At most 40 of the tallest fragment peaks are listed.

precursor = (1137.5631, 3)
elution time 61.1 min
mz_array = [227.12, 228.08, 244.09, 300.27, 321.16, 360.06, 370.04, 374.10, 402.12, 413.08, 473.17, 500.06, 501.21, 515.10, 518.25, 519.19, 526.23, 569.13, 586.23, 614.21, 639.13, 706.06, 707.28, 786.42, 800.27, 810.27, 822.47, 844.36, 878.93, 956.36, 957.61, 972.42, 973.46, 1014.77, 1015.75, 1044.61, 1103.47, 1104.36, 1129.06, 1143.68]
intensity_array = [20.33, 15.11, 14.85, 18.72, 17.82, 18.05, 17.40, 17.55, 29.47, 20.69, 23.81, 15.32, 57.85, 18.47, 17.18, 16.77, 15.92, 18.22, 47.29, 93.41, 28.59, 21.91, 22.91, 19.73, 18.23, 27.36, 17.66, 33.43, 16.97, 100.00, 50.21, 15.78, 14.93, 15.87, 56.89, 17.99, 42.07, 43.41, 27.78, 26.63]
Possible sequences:
1. KLGNILFADGINESGLSC[Carbamidomethyl]AALYFPGYAEYEK (prob. 0.90)
Mods: carbamidomethylation on C18 | Mass error: +3.9 ppm | Matched intensity: 23% | Bonds covered: 8 of 30 | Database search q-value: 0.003 | Organism: Bacillus subtilis | Order taken from the database: K1-N4, L6-F7, A8-D9, I11-Y22, P24-Y26, A27-K31
Annotated peaks: 639.13 -> y5; 956.36 -> y8; 1103.47 -> y9; 413.08 -> b4; 526.23 -> b5; 786.42 -> b7; 972.42 -> b9; 515.10 -> b10(2+)

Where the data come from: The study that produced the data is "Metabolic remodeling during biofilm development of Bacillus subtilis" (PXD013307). Organism: Bacillus subtilis subsp. subtilis NCIB 3610 = ATCC 6051 = DSM 10. The peptides come from proteins digested with trypsin. Ion dissociation was performed by HCD. Expect fragment mass errors of up to 0.5 m/z.